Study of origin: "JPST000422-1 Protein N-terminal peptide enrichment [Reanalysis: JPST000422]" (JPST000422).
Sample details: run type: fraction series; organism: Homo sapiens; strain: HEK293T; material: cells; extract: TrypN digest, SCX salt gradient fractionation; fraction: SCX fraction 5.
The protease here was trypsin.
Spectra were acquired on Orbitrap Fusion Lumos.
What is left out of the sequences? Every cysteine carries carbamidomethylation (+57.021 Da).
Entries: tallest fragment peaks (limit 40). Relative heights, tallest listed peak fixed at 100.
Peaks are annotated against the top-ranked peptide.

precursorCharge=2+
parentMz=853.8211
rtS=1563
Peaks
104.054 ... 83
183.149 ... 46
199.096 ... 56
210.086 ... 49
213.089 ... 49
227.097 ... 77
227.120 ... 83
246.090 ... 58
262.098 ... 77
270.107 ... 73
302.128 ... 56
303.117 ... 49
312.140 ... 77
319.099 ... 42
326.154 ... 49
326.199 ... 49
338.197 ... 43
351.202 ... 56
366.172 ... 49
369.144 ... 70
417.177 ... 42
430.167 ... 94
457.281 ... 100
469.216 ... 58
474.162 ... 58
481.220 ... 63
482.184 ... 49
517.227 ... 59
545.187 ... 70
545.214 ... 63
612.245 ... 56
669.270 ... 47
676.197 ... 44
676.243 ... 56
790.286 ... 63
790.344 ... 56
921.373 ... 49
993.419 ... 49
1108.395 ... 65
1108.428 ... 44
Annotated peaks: b2 213.089 | b3 270.107 | b5 474.162 | b6 545.214 | b7 676.243 | b9 790.286 | b13 1108.395 | b7-64 612.245 | b8-64 669.270 | internal-MGG 246.090 | internal-GGGM 303.117 | Imm-M 104.054
Possible peptides: {"DPGM[Oxidation]GAMGGM[Oxidation]GGGMGGGMF": "about even", "DPGM[Oxidation]GAMGGMGGGM[Oxidation]GGGMF": "less likely", "DPGM[Oxidation]GAMGGMGGGMGGGM[Oxidation]F": "less likely"}
Localization is not certain.
Measured neutral mass: 1705.628 Da